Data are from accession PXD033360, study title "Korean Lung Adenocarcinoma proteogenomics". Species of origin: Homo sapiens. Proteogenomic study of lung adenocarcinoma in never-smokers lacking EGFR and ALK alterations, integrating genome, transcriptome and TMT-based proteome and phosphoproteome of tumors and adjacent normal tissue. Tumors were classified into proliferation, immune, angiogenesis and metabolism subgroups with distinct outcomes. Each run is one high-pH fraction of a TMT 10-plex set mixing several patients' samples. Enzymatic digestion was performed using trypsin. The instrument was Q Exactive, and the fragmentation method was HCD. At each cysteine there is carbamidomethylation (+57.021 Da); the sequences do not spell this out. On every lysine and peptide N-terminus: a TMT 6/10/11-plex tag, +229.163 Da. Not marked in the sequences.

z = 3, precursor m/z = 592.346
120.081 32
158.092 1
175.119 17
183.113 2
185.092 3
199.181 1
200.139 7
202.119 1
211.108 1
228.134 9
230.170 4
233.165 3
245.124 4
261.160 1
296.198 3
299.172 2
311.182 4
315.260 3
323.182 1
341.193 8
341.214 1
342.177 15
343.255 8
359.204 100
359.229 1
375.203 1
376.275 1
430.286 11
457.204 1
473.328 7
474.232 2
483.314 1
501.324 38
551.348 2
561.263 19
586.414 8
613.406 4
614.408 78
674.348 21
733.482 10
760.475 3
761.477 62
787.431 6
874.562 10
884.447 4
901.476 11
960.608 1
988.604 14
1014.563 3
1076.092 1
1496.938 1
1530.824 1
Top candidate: LSALFINLISDPSR [99%]
PTMs: only the fixed ones
Molecular formula: C78[13C]4H136N19[15N]O23
Share of listed intensity explained: 95%
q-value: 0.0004
Taxon: Homo sapiens
Peaks accounted for: 359.204 = y3+, 614.408 = b4+, 761.477 = b5+, 501.324 = b3+, 120.081 = imm. F, 674.348 = y6+, 561.263 = y5+, 175.119 = y1+, 342.177 = y3-NH3+, 988.604 = b7+, 430.286 = b2+, 901.476 = y8+, 874.562 = b6+, 733.482 = a5+, 228.134 = int IN, 586.414 = a4+, 343.255 = b1+, 341.193 = y3-H2O+, 200.139 = int IN-CO, 473.328 = a3+, 787.431 = y7+, 230.170 = whole tag, 245.124 = y2-NH3+, 884.447 = y8-NH3+, 315.260 = a1+, 233.165 = int LF-CO, 185.092 = int PS, 1014.563 = y9+, 474.232 = y4+, 158.092 = y1-NH3+, 375.203 = int FIN, 483.314 = b3-H2O+, 261.160 = int LF, 960.608 = a7+, 457.204 = y4-NH3+